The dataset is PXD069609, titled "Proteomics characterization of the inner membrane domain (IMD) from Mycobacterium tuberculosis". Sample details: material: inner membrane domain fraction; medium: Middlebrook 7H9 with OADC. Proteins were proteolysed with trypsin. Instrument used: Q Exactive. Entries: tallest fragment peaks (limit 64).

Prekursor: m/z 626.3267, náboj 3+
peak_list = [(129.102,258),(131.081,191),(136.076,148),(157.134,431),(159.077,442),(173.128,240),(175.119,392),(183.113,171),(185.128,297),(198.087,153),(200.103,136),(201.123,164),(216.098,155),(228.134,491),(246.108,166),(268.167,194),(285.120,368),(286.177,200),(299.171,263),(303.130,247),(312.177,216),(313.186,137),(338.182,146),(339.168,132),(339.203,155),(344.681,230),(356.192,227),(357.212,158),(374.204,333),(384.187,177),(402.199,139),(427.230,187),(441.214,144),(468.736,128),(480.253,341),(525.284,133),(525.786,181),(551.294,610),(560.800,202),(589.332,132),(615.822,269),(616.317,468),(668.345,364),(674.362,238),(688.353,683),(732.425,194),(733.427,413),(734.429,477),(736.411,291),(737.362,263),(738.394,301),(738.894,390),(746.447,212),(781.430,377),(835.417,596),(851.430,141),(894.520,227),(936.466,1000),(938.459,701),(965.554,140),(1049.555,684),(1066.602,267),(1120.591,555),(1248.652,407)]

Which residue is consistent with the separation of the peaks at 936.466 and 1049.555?
Gap: 113.089 | Match: leucine or isoleucine (L/I) | Residue mass: 113.084

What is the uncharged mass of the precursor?
Multiplying (m/z − 1.00728) by 3 gives a neutral mass of 1875.958 Da.

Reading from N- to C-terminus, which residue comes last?
Arginine (R)

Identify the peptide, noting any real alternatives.
TGSGVGAVQALTFHAAAYR
Posterior probability: 99%

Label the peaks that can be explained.
y1 175.12
y2 338.18
y4 480.25
y5 551.29
y6 688.35
y6++ 344.68
y7 835.42
y8 936.47
y8++ 468.74
y9 1049.56
y9++ 525.28
y10 1120.59
y10++ 560.80
y11 1248.65
y12++ 674.36
y14++ 738.39
b2 159.08
b3 246.11
b4 303.13
b5 402.20
y11-H2O++ 615.82
y11-NH3++ 616.32
y17-NH3++ 851.43
b4-H2O 285.12
b5-H2O 384.19
b6-H2O 441.21
a2 131.08
a5 374.20
int AL-CO 157.13
int AL 185.13
int QA 200.10
int VQ 228.13
int ALT-H2O 268.17
int ALT 286.18
int AVQ 299.17
int QAL 313.19
int GAVQ 356.19
immonium Y 136.08
y14++ 13C 738.89

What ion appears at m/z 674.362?
m/z 674.362, ion y12++, the last 12 residues (VQALTFHAAAYR), charge 2+.

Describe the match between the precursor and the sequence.
The error is -0.5 ppm, given a calculated m/z of 626.3270.

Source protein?
ATP-dependent DNA helicase UvrD2 (uvrD2, P9WMP9), residues 85 to 103.